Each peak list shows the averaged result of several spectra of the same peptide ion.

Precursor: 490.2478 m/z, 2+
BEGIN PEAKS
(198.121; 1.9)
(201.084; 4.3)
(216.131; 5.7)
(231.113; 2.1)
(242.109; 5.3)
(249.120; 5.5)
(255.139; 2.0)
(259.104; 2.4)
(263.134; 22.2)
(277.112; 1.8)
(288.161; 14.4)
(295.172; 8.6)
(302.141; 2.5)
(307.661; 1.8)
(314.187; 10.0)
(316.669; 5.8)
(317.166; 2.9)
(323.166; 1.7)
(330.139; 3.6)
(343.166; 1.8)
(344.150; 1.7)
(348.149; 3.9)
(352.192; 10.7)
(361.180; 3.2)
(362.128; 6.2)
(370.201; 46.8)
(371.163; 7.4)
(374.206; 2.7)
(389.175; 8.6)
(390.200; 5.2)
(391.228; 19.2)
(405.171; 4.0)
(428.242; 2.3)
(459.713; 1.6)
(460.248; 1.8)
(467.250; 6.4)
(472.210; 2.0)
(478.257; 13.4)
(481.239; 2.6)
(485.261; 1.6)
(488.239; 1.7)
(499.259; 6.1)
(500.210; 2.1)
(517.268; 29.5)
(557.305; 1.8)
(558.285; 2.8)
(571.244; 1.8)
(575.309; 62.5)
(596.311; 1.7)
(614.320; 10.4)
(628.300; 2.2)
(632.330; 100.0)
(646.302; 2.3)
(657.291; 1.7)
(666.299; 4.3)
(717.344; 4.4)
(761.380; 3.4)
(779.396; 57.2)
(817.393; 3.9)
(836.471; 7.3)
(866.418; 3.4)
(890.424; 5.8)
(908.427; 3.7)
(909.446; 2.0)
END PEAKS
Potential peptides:
1) AEFGPSKPF: very strong, 99%
Theoretical neutral mass: 978.4811 Da | Explained intensity: 76% | Bonds covered: 7 of 8
Marked peaks: 198.121 = SK-H2O internal, 201.084 = b2, 216.131 = SK internal, 242.109 = GPS internal, 249.120 = EF-CO internal, 259.104 = EF-H2O internal, 263.134 = y2, 277.112 = EF internal, 288.161 = y5++, 302.141 = FGP internal, 307.661 = y6-H2O++, 316.669 = y6++, 317.166 = y6++ iso1, 330.139 = b3-H2O, 348.149 = b3, 370.201 = GPSK internal, 389.175 = FGPS internal, 390.200 = y7++, 391.228 = y3, 405.171 = b4, 460.248 = y4-H2O, 478.257 = y4, 481.239 = prec-H2O++, 558.285 = y5-NH3, 571.244 = b6-H2O, 575.309 = y5, 614.320 = y6-H2O, 632.330 = y6, 717.344 = b7, 761.380 = y7-H2O, 779.396 = y7, 890.424 = y8-H2O, 908.427 = y8, 909.446 = y8 iso1

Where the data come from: Species: Zea mays. The fragments were produced by CID.